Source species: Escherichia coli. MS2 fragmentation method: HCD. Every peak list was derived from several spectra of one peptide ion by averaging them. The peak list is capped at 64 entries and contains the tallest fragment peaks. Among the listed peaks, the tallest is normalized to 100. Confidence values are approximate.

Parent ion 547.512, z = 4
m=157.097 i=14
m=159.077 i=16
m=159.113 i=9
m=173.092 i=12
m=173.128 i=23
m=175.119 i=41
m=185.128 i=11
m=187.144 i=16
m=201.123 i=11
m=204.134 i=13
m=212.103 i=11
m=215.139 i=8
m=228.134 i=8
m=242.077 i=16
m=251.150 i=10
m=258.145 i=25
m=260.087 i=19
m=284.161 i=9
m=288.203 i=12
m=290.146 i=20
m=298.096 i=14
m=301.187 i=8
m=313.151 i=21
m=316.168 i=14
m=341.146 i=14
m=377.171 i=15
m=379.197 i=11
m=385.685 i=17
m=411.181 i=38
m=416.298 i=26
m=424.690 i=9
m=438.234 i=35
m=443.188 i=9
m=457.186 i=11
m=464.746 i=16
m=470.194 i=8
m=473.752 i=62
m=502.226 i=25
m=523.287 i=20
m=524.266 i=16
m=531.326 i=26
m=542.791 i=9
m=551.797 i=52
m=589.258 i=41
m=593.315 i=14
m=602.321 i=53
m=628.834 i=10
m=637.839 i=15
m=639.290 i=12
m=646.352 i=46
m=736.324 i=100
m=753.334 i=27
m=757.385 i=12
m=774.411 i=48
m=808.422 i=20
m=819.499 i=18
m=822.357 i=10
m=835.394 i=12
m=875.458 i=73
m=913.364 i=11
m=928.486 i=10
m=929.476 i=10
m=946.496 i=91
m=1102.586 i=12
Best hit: IC(+57.02)HLN(+0.98)NC(+57.02)ATGVATQDDKLR [80%]; IC(+57.02)HLNN(+0.98)C(+57.02)ATGVATQDDKLR [15%]
Identified fragments for the leading candidate: 175.119: y1 | 288.203: y2 | 416.298: y3 | 531.326: y4 | 646.352: y5 | 774.411: y6 | 875.458: y7 | 438.234: y7²⁺ | 946.496: y8 | 473.752: y8²⁺ | 316.168: y8³⁺ | 523.287: y9²⁺ | 1102.586: y10 | 551.797: y10²⁺ | 602.321: y11²⁺ | 637.839: y12²⁺ | 411.181: b3 | 524.266: b4 | 639.290: b5 | 753.334: b6 | 377.171: b6²⁺ | 913.364: b7 | 457.186: b7²⁺ | 757.385: y6-NH3 | 379.197: y6-NH3²⁺ | 928.486: y8-H2O | 929.476: y8-NH3 | 464.746: y8-H2O²⁺ | 542.791: y10-H2O²⁺ | 593.315: y11-H2O²⁺ | 628.834: y12-H2O²⁺ | 157.097: int(GV) | 159.077: int(TG) | 173.092: int(AT) | 228.134: int(GVA) | 251.150: int(HL) | 258.145: int(TGV) | 298.096: int(C(+57.02)H)